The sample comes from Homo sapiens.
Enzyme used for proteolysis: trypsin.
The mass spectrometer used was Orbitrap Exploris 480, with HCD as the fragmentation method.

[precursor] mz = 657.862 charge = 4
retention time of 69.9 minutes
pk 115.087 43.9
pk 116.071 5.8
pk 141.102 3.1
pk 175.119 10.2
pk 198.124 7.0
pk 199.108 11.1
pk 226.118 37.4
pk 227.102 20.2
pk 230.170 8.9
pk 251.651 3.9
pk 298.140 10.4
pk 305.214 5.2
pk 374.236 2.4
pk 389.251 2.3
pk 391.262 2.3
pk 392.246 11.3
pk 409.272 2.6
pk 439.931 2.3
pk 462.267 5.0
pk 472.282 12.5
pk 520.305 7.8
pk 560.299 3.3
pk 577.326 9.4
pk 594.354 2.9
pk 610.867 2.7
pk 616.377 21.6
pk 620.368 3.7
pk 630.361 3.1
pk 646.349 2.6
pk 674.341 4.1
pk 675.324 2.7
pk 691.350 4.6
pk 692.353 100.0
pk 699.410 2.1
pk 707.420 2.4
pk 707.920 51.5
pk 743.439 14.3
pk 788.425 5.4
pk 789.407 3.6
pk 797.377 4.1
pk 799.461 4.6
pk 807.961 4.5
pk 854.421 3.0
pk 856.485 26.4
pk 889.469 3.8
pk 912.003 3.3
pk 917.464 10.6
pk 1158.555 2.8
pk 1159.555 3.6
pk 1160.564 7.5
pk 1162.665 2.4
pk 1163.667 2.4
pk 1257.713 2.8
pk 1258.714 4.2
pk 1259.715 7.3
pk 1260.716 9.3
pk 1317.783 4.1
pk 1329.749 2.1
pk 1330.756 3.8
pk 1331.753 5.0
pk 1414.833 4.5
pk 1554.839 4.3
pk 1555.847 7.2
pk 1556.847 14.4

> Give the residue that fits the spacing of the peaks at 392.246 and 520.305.
They sit 128.059 apart, and that matches glutamine (Q) (residue mass 128.059).

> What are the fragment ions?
[(175.119, "y(1)"), (198.124, "int(PQ-CO)"), (199.108, "int(PE-CO)"), (226.118, "int(PQ)"), (227.102, "int(PE)"), (298.140, "int(PEA)"), (305.214, "intact tag"), (389.251, "y(3)"), (392.246, "b(1)"), (439.931, "y(9) 3+"), (472.282, "y(10) 3+"), (520.305, "b(2)"), (560.299, "b(3)-NH3"), (577.326, "b(3)"), (610.867, "y(8) 2+"), (616.377, "y(5)"), (674.341, "b(4)-H2O"), (675.324, "b(4)-NH3"), (692.353, "b(4)"), (699.410, "y(10)-NH3 2+"), (707.920, "y(10) 2+"), (743.439, "y(11) 2+"), (788.425, "y(7)"), (789.407, "b(5)"), (799.461, "int(PPK[+304.2071]GD)"), (807.961, "y(12) 2+"), (856.485, "y(13) 2+"), (889.469, "a(6)"), (912.003, "b(12)-H2O 2+"), (917.464, "b(6)"), (1317.783, "y(9)"), (1414.833, "y(10)")]

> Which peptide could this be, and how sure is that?
[+304.2071]-SQGDPQPEAPPK[+304.2071]GDVQTIR, 0.99

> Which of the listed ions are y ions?
y1, y3, y5, y7, y8, y9, y10, y11, y12 and y13.

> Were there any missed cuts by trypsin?
Count: 1. Location: after K12.